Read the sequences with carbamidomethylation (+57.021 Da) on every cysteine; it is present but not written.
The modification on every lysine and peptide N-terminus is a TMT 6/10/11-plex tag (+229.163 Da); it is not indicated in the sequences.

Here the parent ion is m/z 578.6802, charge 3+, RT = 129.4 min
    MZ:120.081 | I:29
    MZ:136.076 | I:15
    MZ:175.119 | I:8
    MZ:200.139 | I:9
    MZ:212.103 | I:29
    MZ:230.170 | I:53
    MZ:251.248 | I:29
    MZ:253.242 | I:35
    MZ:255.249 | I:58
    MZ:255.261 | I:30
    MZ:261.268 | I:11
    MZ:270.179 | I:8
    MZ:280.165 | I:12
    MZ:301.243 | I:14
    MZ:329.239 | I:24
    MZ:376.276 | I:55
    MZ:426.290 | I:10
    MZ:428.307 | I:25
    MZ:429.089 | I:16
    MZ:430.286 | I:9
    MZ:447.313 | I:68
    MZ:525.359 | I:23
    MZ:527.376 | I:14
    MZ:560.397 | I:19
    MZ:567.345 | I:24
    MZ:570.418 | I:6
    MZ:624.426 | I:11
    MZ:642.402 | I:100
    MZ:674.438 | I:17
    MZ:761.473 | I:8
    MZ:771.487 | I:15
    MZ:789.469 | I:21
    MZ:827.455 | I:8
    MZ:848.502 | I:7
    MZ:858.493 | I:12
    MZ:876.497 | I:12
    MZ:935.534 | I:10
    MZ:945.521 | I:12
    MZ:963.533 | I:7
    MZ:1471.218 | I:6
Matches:
1. VVVDFSSPNIAK (0.99)
PTMs: only the fixed ones; Intensity explained: 64%; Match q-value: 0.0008; Protein match: Arginine--tRNA ligase, cytoplasmic (A0A3Q2DE16); Protein positions: 194-205; Taxon: Cyprinodon variegatus
Fragment matches:
imm. F: 120.081
int. PN: 212.103
cleaved tag: 230.170
a1: 301.243
b1: 329.239
y1: 376.276
b2: 428.307
y2-NH3: 430.286
y2: 447.313
b3: 527.376
y3: 560.397
b4: 642.402
y4: 674.438
a5: 761.473
y5: 771.487
b5: 789.469
a6: 848.502
b6-H2O: 858.493
b6: 876.497
a7: 935.534
b7-H2O: 945.521
b7: 963.533

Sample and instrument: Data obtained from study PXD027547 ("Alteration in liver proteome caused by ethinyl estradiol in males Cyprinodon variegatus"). Material from Cyprinodon variegatus was analysed. Sample conditions: run type: fraction series; material: liver; sex: male; TMT mix: 5 ethinyl estradiol 100 ng/L pools and 5 solvent control (DMSO) pools; time: 7 days exposure. Protease for the digest: trypsin. Spectra from LTQ Orbitrap Elite.